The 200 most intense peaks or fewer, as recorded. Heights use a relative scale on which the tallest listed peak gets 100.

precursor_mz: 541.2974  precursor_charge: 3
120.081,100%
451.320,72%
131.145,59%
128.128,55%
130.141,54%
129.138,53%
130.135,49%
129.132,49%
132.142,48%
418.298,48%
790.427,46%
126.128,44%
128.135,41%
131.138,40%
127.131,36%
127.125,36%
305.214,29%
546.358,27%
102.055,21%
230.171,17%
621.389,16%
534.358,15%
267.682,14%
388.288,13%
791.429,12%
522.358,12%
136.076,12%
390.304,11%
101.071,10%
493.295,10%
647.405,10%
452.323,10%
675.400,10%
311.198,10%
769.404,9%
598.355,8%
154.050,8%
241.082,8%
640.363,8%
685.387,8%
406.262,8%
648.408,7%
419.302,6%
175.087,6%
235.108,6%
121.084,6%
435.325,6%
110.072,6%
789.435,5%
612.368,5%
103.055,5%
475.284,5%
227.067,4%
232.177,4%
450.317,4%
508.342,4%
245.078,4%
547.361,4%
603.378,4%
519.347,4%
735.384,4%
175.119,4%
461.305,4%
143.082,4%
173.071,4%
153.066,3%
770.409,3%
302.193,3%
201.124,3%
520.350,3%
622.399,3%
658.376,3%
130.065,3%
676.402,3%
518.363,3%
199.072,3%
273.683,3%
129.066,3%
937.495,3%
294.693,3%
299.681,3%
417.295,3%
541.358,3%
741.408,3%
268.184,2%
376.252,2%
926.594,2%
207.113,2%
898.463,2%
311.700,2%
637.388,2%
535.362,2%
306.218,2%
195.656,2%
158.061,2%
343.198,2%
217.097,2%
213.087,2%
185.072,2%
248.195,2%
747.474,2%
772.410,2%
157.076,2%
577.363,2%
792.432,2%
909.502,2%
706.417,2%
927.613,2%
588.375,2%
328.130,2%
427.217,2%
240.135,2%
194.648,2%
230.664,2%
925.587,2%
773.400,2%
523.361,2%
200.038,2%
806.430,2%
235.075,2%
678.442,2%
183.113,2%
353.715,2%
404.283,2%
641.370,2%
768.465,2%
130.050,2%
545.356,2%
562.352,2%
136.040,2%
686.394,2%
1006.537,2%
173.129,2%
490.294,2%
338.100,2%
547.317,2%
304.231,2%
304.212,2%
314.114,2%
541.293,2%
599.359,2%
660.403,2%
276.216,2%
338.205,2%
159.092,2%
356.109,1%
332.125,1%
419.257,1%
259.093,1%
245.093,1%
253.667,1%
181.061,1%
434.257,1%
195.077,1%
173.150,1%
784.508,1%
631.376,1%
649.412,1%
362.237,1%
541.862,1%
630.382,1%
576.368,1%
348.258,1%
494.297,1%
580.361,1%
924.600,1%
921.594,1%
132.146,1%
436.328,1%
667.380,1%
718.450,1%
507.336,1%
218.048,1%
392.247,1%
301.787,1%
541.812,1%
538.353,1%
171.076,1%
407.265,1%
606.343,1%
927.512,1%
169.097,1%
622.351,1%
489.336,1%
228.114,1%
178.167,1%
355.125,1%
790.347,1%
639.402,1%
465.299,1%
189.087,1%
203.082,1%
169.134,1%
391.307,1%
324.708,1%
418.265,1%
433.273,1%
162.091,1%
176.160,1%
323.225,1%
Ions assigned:
- 101.071: imm Q
- 102.055: imm E
- 120.081: imm F
- 121.084: imm F M+1
- 126.128: reporter ion
- 127.125: reporter ion
- 127.131: reporter ion
- 128.128: reporter ion
- 128.135: reporter ion
- 129.132: reporter ion
- 129.138: reporter ion
- 130.135: reporter ion
- 130.141: reporter ion
- 131.138: reporter ion
- 131.145: reporter ion
- 132.142: reporter ion
- 132.146: reporter ion
- 207.113: internal FS-CO
- 217.097: internal FS-H2O
- 227.067: internal ED-H2O
- 235.075: internal SM[Oxidation]
- 235.108: internal FS
- 245.078: internal ED
- 267.682: y2-CH4SO++
- 268.184: y2-CH4SO++ M+1
- 299.681: y2++
- 305.214: cleaved tag
- 306.218: cleaved tag M+1
- 311.198: y3-CH4SO++
- 311.700: y3-CH4SO++ M+1
- 343.198: y3++
- 390.304: a1
- 391.307: a1 M+1
- 418.298: b1
- 419.302: b1 M+1
- 451.320: y1
- 452.323: y1 M+1
- 518.363: a2
- 534.358: y2-CH4SO
- 535.362: y2-CH4SO M+1
- 541.293: precursor+++
- 546.358: b2
- 547.361: b2 M+1
- 598.355: y2
- 599.359: y2 M+1
- 621.389: y3-CH4SO
- 647.405: a3
- 648.408: a3 M+1
- 649.412: a3 M+2
- 658.376: b3-NH3
- 667.380: y3-H2O
- 675.400: b3
- 676.402: b3 M+1
- 685.387: y3
- 686.394: y3 M+1
- 772.410: b4-H2O
- 773.400: b4-NH3
- 790.427: b4
- 791.429: b4 M+1
- 792.432: b4 M+2
- 909.502: a5
- 937.495: b5
Possible sequences:
#1 [TMTpro]-LQEDFSM[Oxidation]K[TMTpro] - 0.99
Modifications: a TMTpro tag on the N-terminus, oxidation on M7 and a TMTpro tag on K8; Formula: C59[13C]14H118N12[15N]4O22S; Mass error: +1.6 ppm; Intensity explained: 75%; Residues the ladder does not order: none

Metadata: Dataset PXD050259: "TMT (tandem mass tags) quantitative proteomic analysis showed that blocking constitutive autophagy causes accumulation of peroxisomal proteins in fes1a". Sample source (organism): Arabidopsis thaliana. Experimental condition: material: seedlings; medium: MS solid medium. Proteolysis was carried out with trypsin. Which instrument and fragmentation? Q Exactive HF and HCD.